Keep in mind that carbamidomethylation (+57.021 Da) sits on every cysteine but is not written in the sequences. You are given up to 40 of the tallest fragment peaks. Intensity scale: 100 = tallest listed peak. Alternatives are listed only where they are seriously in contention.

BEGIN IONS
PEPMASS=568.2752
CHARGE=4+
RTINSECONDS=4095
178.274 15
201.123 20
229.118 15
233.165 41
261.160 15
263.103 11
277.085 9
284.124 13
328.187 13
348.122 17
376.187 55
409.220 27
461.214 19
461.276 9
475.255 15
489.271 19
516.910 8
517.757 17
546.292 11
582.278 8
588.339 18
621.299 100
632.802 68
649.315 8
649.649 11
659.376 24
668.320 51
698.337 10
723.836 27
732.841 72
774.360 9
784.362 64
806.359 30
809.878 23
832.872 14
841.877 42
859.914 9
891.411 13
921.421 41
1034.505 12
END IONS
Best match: IFDLVAM(ox)EATELHYPDYAR [0.99]
PTMs: oxidation on M7
Formula: C103H152N24O32S
Calculated mass: 2269.0725 Da
Error: -0.4 ppm
Cleavages seen: 14 of 18
Taxon: Saccharomyces cerevisiae
Precursor neutral mass: 2269.072 Da
Peak annotations: 201.123 (internal DL-CO) | 229.118 (internal DL) | 233.165 (a2) | 261.160 (b2) | 263.103 (internal FD) | 277.085 (internal M(ox)E) | 328.187 (internal DLV) | 348.122 (internal AM(ox)E) | 376.187 (b3) | 409.220 (y3) | 461.214 (y7^2+) | 461.276 (a4) | 475.255 (internal FDLV) | 489.271 (b4) | 517.757 (y8^2+) | 582.278 (y9^2+) | 588.339 (b5) | 621.299 (y5) | 632.802 (y10^2+) | 659.376 (b6) | 668.320 (y11^2+) | 723.836 (y12-H2O^2+) | 732.841 (y12^2+) | 774.360 (y13-CH4SO^2+) | 784.362 (y6) | 806.359 (y13^2+) | 809.878 (y14-CH4SO^2+) | 832.872 (y14-H2O^2+) | 841.877 (y14^2+) | 891.411 (y15^2+) | 921.421 (y7) | 1034.505 (y8)

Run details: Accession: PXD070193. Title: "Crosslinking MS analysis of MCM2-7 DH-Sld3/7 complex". The specimen is from Saccharomyces cerevisiae. The protease here was trypsin. Instrument used: Orbitrap Fusion Lumos.